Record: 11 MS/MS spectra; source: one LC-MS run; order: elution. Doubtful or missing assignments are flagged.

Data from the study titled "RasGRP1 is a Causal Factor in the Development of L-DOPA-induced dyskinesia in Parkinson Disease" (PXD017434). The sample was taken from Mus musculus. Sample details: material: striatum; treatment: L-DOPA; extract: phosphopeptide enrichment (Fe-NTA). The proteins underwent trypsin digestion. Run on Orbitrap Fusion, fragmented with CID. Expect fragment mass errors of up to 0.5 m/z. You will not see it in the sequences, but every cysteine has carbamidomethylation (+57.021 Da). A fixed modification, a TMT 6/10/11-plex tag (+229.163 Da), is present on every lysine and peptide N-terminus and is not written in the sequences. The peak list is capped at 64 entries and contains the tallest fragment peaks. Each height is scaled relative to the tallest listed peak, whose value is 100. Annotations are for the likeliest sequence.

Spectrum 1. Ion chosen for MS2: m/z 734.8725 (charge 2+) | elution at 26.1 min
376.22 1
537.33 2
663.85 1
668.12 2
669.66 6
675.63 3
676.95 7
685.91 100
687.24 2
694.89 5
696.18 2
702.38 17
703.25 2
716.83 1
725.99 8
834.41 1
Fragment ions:
y1 +K	376.22
b3-H3PO4	537.33
precursor-H3PO4^2+	685.91
precursor-H2O^2+	725.99
Match: THS[+79.9663]MQQAK
Confidence: low, 55%
Not ruled out: T[+79.9663]HSMQQAK - very low, 35%
Same sequence; the site is what is uncertain.
Measured neutral mass: 1467.730 Da

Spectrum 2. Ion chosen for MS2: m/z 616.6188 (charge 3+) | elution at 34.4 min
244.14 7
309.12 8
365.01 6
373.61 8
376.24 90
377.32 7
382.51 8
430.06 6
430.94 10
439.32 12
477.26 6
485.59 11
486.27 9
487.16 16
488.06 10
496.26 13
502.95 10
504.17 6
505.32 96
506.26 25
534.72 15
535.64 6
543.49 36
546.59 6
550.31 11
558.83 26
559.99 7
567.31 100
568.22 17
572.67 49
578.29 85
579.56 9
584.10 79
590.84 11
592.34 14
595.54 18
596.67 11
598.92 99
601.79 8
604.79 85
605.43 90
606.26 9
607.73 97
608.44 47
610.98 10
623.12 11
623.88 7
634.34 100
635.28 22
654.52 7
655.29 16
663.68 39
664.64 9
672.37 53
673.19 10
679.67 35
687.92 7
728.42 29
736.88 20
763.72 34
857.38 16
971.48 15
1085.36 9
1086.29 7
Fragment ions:
y1 +K	376.24
y2 +E	505.32
y3 +E	634.34
y5^2+ +NE	439.32
y6^2+ +N	496.26
b6	857.38
b7 +N	971.48
b7^2+	486.27
b8 +N	1085.36
b8^2+	543.49
b9^2+ +E	607.73
b10^2+ +E	672.37
b11^2+ +E	736.88
b7-H2O^2+	477.26
b9-H3PO4^2+	558.83
b9-H2O^2+	598.92
precursor-H3PO4^3+	584.10
precursor-H2O^3+	610.98
y1 iso1	377.32
y2 iso1	506.26
y3 iso1	635.28
b8 iso1	1086.29
Match: TGSS[+79.9663]TNNNEEEK
Confidence: low, 40%
Not ruled out: TGS[+79.9663]STNNNEEEK - very low, 35%; T[+79.9663]GSSTNNNEEEK - very low, 10%; TGSST[+79.9663]NNNEEEK - very low, 10%
Same sequence; the site is what is uncertain.
Measured neutral mass: 1846.835 Da

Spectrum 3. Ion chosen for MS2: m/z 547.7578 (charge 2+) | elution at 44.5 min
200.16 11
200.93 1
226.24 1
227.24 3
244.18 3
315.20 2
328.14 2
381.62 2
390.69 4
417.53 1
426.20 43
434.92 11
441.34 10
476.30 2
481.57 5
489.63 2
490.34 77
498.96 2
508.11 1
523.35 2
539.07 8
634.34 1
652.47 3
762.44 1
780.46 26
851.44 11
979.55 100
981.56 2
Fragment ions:
y2 +QP	244.18
y3 +A	315.20
b4	652.47
b5 +Q	780.46
b6 +A	851.44
b7 +Q	979.55
y2-NH3	227.24
b4-H2O	634.34
b5-H2O	762.44
precursor-H2O^2+	539.07
Match: AS[+79.9663]PSQAQP
Confidence: high, 95%
Elemental formula: C40[13C]4H73N11[15N]O18P; Error: +0.2 ppm; Explained intensity: 47%; Measured neutral mass: 1093.501 Da

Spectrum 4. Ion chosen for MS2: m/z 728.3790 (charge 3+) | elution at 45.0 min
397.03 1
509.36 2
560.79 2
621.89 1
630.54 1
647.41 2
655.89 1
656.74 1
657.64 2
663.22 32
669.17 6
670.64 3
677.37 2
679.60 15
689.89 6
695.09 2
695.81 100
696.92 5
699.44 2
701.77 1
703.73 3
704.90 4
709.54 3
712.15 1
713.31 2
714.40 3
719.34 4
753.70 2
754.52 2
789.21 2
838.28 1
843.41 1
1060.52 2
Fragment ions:
y4	647.41
b5	677.37
y9-H3PO4^2+	704.90
b7-H3PO4	843.41
precursor-H3PO4^3+	695.81
Match: HAAPAPS[+79.9663]AKS[+79.9663]SPSK
Confidence: low, 45%
Not ruled out: HAAPAPS[+79.9663]AKSS[+79.9663]PSK - very low, 30%; HAAPAPSAKS[+79.9663]S[+79.9663]PSK - very low, 10%; HAAPAPSAKSS[+79.9663]PS[+79.9663]K - very low, 5%
Same sequence; the site is what is uncertain.
Measured neutral mass: 2182.115 Da

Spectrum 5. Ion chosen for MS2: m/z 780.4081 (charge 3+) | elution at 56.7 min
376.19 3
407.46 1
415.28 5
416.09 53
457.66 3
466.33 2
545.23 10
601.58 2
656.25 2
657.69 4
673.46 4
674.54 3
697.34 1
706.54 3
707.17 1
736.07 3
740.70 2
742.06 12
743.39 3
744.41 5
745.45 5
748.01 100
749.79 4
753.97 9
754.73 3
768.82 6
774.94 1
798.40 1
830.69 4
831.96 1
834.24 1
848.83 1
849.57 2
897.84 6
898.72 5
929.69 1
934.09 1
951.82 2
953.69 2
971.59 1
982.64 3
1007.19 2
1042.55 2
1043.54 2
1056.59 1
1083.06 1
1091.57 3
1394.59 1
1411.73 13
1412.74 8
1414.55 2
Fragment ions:
y1 +K	376.19
y3 +PK	830.69
y3^2+	416.09
y8	1411.73
y13^2+	897.84
b3 +AED	545.23
b5 +GA	673.46
b6 +A	744.41
b15^2+	982.64
precursor-H3PO4^3+	748.01
y8 iso1	1412.74
Match: AEDGAAPSPSS[+79.9663]ETPKK
Confidence: low, 40%
Not ruled out: AEDGAAPSPS[+79.9663]SETPKK - very low, 25%; AEDGAAPSPSSET[+79.9663]PKK - very low, 25%; AEDGAAPS[+79.9663]PSSETPKK - very low, 10%
Same sequence; the site is what is uncertain.
Measured neutral mass: 2338.202 Da

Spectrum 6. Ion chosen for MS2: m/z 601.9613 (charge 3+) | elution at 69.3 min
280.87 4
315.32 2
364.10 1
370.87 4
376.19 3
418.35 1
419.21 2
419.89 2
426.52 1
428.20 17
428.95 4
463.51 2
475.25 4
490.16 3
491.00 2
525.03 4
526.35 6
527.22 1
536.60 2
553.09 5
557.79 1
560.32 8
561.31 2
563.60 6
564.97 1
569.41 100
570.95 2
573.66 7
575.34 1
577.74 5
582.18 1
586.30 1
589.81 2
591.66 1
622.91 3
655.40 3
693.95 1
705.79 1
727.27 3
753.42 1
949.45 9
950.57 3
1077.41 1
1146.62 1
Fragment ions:
y1 +K	376.19
y3 +PS	560.32
y3^2+	280.87
y4 +S[+79.9663]	727.27
y5^2+ +Q	428.20
y7^2+ +PV	526.35
b7	949.45
b7^2+	475.25
b5-H3PO4	655.40
b8-H3PO4^2+	490.16
b9-H3PO4^2+	573.66
precursor-H3PO4^3+	569.41
y3 iso1	561.31
b7 iso1	950.57
Match: STPAS[+79.9663]PVQS[+79.9663]PSK
Confidence: very high, 98%
Elemental formula: C66[13C]8H126N16[15N]2O29P2; Error: -0.1 ppm; Explained intensity: 73%; Measured neutral mass: 1802.862 Da

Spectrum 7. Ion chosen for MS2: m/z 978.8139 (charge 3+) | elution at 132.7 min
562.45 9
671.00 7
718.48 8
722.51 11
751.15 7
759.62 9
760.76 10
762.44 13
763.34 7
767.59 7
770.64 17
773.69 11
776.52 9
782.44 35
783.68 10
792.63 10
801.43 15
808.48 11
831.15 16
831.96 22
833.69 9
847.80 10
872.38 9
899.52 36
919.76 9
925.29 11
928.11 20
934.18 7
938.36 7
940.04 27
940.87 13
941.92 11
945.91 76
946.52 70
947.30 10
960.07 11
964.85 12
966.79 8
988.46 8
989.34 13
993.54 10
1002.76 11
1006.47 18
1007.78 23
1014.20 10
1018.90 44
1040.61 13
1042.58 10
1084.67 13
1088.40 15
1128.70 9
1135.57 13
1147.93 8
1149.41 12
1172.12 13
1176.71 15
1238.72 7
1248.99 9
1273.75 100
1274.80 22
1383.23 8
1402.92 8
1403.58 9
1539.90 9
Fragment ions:
y2 +WK	562.45
y4 +TE	792.63
y8	1176.71
y9 +P	1273.75
y10 +E	1402.92
y11 +H	1539.90
y11^2+	770.64
y16^2+	1018.90
b6	899.52
b16^2+	964.85
y6-H2O	988.46
b6-H3PO4	801.43
b7-H3PO4	872.38
b13-H3PO4^2+	782.44
b17-H3PO4^2+	966.79
y6 or b17-H2O^2+	1006.47
precursor-H3PO4^3+	945.91
y9 iso1	1274.80
Match: QSS[+79.9663]TADAPEAQHEPGITITEWK
Confidence: low, 40%
Not ruled out: QS[+79.9663]STADAPEAQHEPGITITEWK - low, 40%; QSST[+79.9663]ADAPEAQHEPGITITEWK - very low, 20%
Same sequence; the site is what is uncertain.
Measured neutral mass: 2933.420 Da

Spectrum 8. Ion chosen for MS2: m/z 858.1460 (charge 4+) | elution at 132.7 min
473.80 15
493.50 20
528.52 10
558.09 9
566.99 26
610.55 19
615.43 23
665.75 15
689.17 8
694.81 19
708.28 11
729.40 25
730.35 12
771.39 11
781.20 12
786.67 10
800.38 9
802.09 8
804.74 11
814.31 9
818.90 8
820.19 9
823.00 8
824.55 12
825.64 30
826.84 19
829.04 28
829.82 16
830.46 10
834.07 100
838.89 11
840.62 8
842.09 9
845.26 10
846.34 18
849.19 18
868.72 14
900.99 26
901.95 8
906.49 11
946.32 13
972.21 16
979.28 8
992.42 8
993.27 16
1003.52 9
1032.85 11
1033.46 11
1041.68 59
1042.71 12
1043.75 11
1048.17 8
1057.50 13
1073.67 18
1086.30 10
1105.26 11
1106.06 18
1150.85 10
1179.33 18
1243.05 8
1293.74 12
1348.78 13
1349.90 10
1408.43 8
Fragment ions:
y5	615.43
y6 +N	729.40
y9 +TNE	1073.67
y16^2+	993.27
y17^2+ +P	1041.68
b8	1003.52
b11 +ESE	1348.78
b17^2+	1048.17
b19^2+ +DF	1179.33
b23^2+	1408.43
y21^3+ or b14-H2O^2+	829.04
precursor-H3PO4^4+	834.07
y6 iso1	730.35
Match: VDNSSLTGESEPQTRS[+79.9663]PDFTNENPLETR
Confidence: moderate, 80%
Not ruled out: VDNSSLTGESEPQT[+79.9663]RSPDFTNENPLETR - very low, 10%; VDNSSLTGESEPQTRSPDFT[+79.9663]NENPLETR - very low, 5%
Same sequence; the site is what is uncertain.
Measured neutral mass: 3428.555 Da

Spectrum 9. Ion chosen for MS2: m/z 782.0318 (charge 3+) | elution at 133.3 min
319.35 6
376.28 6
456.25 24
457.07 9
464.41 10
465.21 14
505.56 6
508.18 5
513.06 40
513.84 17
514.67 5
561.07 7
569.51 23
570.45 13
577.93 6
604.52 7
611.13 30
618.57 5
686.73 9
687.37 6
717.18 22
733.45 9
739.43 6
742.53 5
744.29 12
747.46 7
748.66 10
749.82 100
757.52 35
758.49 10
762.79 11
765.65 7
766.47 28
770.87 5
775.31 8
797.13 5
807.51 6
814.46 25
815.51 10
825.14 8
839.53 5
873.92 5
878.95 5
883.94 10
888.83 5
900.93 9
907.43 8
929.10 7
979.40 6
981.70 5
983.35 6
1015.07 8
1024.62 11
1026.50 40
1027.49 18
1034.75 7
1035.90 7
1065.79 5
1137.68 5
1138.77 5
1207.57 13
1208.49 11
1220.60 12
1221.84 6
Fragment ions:
y3 +GSR	319.35
y9	1026.50
y10 +T[+79.9663]	1207.57
y10^2+	604.52
b7	757.52
b8 +G	814.46
b10 +PL	1024.62
b10^2+	513.06
b11 +L	1137.68
b11^2+	569.51
b7-H2O	739.43
b12-H3PO4^2+	611.13
y13-H3PO4^2+ or y12^2+	717.18
precursor-H3PO4^3+	749.82
b7 iso1	758.49
b8 iso1	815.51
y9 iso1	1027.49
y10 iso1	1208.49
Match: SPSGGAAGPLLT[+79.9663]PSQS[+79.9663]LDGSR
Confidence: moderate, 65%
Not ruled out: SPSGGAAGPLLT[+79.9663]PS[+79.9663]QSLDGSR - very low, 20%; SPSGGAAGPLLT[+79.9663]PSQSLDGS[+79.9663]R - very low, 15%
Same sequence; the site is what is uncertain.
Measured neutral mass: 2343.074 Da

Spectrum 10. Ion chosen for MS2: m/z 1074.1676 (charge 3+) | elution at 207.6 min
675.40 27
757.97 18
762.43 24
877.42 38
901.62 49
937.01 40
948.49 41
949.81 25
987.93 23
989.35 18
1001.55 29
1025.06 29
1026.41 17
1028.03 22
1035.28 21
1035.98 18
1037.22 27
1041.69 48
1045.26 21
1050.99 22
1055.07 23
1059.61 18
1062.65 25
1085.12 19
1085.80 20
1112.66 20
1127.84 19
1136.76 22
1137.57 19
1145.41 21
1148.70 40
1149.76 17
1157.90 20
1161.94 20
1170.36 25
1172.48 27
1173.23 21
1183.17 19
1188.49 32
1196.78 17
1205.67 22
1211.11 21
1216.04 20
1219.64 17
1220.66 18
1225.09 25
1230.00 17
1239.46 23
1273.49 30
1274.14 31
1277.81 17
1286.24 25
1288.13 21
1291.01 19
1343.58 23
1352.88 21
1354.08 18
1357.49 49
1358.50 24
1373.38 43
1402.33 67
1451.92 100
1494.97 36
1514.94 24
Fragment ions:
y6	675.40
y7 +S	762.43
y8 +D	877.42
y9 +A	948.49
y11 +AE	1148.70
y12 +A	1219.64
b15^2+	901.62
b16^2+ +A	937.01
b17^2+ +E	1001.55
b18^2+ +A	1037.22
b21^2+ +AEA	1172.48
b22^2+ +D	1230.00
b23^2+ +S	1273.49
b25^2+ +WA	1402.33
b26^2+ +V	1451.92
b27^2+ +S	1494.97
y10-H2O	1059.61
b18-H3PO4^2+	987.93
b12 or b28-H2O^2+	1514.94
precursor-H3PO4^3+	1041.69
y11 iso1	1149.76
Match: LDSPPPS[+79.9663]PITEASEAAEAAEADSWAVSGR
Confidence: low, 45%
Not ruled out: LDS[+79.9663]PPPSPITEASEAAEAAEADSWAVSGR - very low, 35%
Same sequence; the site is what is uncertain.
Measured neutral mass: 3219.481 Da

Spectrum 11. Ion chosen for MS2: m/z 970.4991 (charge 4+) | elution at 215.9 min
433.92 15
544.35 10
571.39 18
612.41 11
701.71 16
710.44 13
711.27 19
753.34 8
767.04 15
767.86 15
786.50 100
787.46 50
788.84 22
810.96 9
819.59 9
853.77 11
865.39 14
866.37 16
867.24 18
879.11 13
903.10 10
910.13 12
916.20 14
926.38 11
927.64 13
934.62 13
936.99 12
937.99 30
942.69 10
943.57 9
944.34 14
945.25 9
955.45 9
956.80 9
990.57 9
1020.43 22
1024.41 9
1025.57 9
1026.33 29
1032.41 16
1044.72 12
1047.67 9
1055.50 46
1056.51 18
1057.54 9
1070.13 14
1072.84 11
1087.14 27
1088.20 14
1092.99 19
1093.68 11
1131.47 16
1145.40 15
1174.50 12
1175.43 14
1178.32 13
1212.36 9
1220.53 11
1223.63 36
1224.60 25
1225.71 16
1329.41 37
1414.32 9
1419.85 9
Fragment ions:
y5	786.50
y7 +SF	1020.43
y17^2+	1087.14
b3 +ILD	571.39
b8	1055.50
b10 +PA	1223.63
b12 +PV	1419.85
y5 iso1	787.46
b8 iso1	1056.51
b10 iso1	1224.60
Match: ILDPNSGEPAPVLSSPT[+79.9663]PTDLSTFLSFPSPEK
Confidence: very low, 30%
Not ruled out: ILDPNSGEPAPVLSS[+79.9663]PTPTDLSTFLSFPSPEK - very low, 20%; ILDPNSGEPAPVLSSPTPTDLS[+79.9663]TFLSFPSPEK - very low, 10%; ILDPNSGEPAPVLSSPTPTDLST[+79.9663]FLSFPSPEK - very low, 5%
Same sequence; the site is what is uncertain.
Measured neutral mass: 3877.967 Da